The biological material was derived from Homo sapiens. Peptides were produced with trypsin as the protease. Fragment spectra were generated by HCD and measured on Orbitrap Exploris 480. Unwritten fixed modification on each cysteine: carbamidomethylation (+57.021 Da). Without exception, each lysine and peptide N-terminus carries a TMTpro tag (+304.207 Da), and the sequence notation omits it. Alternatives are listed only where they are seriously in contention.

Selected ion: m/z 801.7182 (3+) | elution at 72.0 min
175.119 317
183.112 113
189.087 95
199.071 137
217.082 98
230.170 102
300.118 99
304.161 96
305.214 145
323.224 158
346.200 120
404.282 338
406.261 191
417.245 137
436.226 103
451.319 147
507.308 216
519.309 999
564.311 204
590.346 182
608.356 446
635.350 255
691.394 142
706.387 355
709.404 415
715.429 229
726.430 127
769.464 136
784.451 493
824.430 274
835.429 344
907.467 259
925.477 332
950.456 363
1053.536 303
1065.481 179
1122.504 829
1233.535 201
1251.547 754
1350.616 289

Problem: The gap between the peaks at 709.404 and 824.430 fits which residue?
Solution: Spacing 115.026 -> asparagine (N) with deamidation, residue mass 115.027.

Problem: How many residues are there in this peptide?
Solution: Residue count: 19.

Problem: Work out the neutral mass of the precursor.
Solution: It comes to 2402.133 Da, via (m/z − 1.00728) × 3.

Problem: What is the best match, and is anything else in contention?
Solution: TTTTN(deam)TQVEGDDEAAFLER, very high

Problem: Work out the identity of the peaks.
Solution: y1 at 175.119, int TN(deam)-CO at 189.087, int TN(deam)-H2O at 199.071, int TN(deam) at 217.082, y2 at 304.161, tag ion at 305.214, b1 at 406.261, y3 at 417.245, b2 at 507.308, y4 at 564.311, b3-H2O at 590.346, b3 at 608.356, y5 at 635.350, b4-H2O at 691.394, y6 at 706.387, b4 at 709.404, b5 at 824.430, y7 at 835.429, b6-H2O at 907.467, b6 at 925.477, y8 at 950.456, b7 at 1053.536, y9 at 1065.481, y10 at 1122.504, y11-H2O at 1233.535, y11 at 1251.547, y12 at 1350.616